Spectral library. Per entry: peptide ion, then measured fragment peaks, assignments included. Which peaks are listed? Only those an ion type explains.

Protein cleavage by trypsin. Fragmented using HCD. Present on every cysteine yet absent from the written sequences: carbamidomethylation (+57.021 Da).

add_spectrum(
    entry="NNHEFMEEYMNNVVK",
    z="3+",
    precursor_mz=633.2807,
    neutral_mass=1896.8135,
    data={246.182: (287, "y2"), 328.163: (298, "int. NNV"), 366.155: (312, "b3"), 495.197: (618, "b4"), 573.338: (552, "y5"), 642.265: (1000, "b5"), 704.379: (775, "y6"), 773.308: (396, "b6"), 867.440: (703, "y7"), 902.354: (490, "b7"), 996.495: (303, "y8"), 1031.389: (433, "b8")}
)
Match confidence: 99%

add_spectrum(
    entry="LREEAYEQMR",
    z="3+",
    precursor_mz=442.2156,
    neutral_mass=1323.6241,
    data={175.120: (535, "y1"), 417.191: (240, "y3-NH3"), 434.219: (653, "y3"), 500.281: (292, "a4"), 528.281: (817, "b4"), 545.249: (447, "y4-H2O"), 563.262: (924, "y4"), 599.319: (1000, "b5"), 726.319: (213, "y5"), 762.375: (337, "b6")}
)
Match confidence: 99%